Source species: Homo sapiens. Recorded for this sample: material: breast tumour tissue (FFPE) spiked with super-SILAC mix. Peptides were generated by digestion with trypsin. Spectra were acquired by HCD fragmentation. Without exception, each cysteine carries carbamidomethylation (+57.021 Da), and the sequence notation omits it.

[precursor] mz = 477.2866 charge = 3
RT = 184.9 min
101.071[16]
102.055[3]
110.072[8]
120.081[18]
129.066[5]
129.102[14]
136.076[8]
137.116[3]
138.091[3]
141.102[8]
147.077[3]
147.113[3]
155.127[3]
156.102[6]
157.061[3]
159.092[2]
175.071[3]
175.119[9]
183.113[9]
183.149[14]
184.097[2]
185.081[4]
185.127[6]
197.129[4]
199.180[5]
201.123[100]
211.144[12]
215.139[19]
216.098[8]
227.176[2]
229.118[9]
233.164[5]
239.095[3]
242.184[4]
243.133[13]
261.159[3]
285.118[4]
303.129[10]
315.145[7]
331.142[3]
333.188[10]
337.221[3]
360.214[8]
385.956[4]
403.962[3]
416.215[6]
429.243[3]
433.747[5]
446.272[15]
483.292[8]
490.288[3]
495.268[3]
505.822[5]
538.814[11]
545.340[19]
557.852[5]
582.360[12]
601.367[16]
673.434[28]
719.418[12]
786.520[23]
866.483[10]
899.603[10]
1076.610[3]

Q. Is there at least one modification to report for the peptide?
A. Nope.

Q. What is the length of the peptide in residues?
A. A total of 13 residues.

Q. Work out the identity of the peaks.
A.
175.119: y1
333.188: y3
446.272: y4
545.340: y5
673.434: y6
337.221: y6^2
786.520: y7
899.603: y8
557.852: y10^2
601.367: y11^2
229.118: b2
429.243: y4-17
505.822: y9-17^2
201.123: a2
147.077: internal SS-28
157.061: internal SS-18
175.071: internal SS
199.180: internal LL-28
216.098: internal SQ
227.176: internal LL
242.184: internal LK
285.118: internal SSQ-18
303.129: internal SSQ
416.215: internal LSSQ
101.071: imm(Q)

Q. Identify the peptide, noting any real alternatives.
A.
* DLSSQLLKVLGTR (confident, 99%)

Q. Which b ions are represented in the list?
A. b2.

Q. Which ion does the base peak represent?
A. The signal at m/z 201.123 is annotated a2: the first 2 residues (DL), charge 1+, minus CO.

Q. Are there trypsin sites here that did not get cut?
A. 1 left uncut: after K8.

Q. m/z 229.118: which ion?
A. At m/z 229.118: b2, corresponding to the first 2 residues (DL), charge 1+.